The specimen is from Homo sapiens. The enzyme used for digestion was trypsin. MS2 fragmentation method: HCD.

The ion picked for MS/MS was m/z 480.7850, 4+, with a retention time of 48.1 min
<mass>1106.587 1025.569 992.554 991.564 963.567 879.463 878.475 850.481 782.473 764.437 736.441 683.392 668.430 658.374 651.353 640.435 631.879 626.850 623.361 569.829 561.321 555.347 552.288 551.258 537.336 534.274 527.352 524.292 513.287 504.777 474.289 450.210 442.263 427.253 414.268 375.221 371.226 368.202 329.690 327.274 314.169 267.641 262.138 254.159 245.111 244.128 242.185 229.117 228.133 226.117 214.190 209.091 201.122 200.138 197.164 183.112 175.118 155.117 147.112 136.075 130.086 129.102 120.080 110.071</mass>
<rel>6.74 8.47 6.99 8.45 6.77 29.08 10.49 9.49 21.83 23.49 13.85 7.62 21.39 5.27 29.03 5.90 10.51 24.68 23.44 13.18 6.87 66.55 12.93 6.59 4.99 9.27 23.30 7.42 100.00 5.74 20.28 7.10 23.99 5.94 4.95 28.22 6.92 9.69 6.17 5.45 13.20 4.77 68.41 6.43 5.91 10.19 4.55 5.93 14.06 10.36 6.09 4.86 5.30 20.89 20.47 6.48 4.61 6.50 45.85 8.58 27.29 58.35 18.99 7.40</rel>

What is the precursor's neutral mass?
The expression (m/z − 1.00728) × 4 evaluates to 1919.111 Da.

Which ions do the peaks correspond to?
{"147.112": "y1", "262.138": "y2", "375.221": "y3", "474.289": "y4", "561.321": "y5", "658.374": "y6", "329.690": "y6++", "1025.569": "y9", "513.287": "y9++", "569.829": "y10++", "626.850": "y11++", "683.392": "y12++", "242.185": "b2", "371.226": "b3", "442.263": "b4", "555.347": "b5", "668.430": "b6", "782.473": "b7", "631.879": "b11++", "129.102": "y1-H2O", "130.086": "y1-NH3", "244.128": "y2-H2O", "245.111": "y2-NH3", "504.777": "y9-NH3++", "537.336": "b5-H2O", "623.361": "b11-NH3++", "214.190": "a2", "414.268": "a4", "527.352": "a5", "640.435": "a6", "200.138": "int(LN-CO)", "201.122": "int(ID-CO)", "228.133": "int(LN)", "229.117": "int(ID)", "254.159": "int(PR)", "314.169": "int(IEA)", "368.202": "int(PRN)", "427.253": "int(IEAL)", "552.288": "int(PRNPS)", "651.353": "int(PRNPSV)"}

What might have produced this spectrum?
KIEALLNLPRNPSVIDK 0.99

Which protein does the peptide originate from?
Complex I assembly factor TIMMDC1, mitochondrial (TIMMDC1, Q9NPL8), residues 265 to 281.

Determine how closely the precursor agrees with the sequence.
By calculation the m/z is 480.7874, which means an error of -4.9 ppm.

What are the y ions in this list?
y1, y2, y3, y4, y5, y6, y9, y10, y11 and y12.